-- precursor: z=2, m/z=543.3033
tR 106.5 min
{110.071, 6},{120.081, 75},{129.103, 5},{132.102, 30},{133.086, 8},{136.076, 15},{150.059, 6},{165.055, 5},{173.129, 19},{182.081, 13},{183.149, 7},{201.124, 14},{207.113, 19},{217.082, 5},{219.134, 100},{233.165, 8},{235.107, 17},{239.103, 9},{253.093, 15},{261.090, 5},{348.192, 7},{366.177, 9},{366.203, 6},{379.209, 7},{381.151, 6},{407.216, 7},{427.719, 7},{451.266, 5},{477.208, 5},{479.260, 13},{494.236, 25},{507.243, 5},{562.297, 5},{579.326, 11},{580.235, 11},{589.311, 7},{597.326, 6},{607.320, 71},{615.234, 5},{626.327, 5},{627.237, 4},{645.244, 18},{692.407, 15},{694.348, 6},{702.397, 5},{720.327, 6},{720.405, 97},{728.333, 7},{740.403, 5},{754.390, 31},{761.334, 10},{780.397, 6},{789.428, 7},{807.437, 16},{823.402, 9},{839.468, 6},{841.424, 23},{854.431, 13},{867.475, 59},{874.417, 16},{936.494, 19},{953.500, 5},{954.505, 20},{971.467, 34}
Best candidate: IQHDLIFSL
Match confidence: secure, 99%
Modified residues: none
Calculated monoisotopic mass: 1084.5917 Da
Precursor mass error: +0.3 ppm
Share of listed intensity explained: 63%
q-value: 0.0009
Protein match: Hypoxia-inducible factor 1-alpha (HIF1A, Q16665)
Position in protein: 346-354
Observed mass: 1084.592 Da
Stretches of unproven order: I1-H3
Marked peaks:
immonium H 110.071
immonium F 120.081
y1 132.102
y2-H2O 201.124
FS-CO internal 207.113
y2 219.134
FS internal 235.107
HD internal 253.093
y3-H2O 348.192
HDL internal 366.177
y3 366.203
b3 379.209
QHD internal 381.151
b4-NH3 477.208
HDLI internal 479.260
b4 494.236
a5 579.326
b5-H2O 589.311
b5 607.320
a6 692.407
b6-H2O 702.397
b6 720.405
b7 867.475
b8-H2O 936.494
b8 954.505

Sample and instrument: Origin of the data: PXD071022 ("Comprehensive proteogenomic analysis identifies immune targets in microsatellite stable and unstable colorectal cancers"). Origin (species): Homo sapiens. Sample conditions: material: primary tumor tissue (rectum); clinical group: rectum adenocarcinoma; extract: HLA class I peptides (W6/32 immunoprecipitation). Take into account that no protease digestion was applied to these peptides. Instrument: Orbitrap Ascend.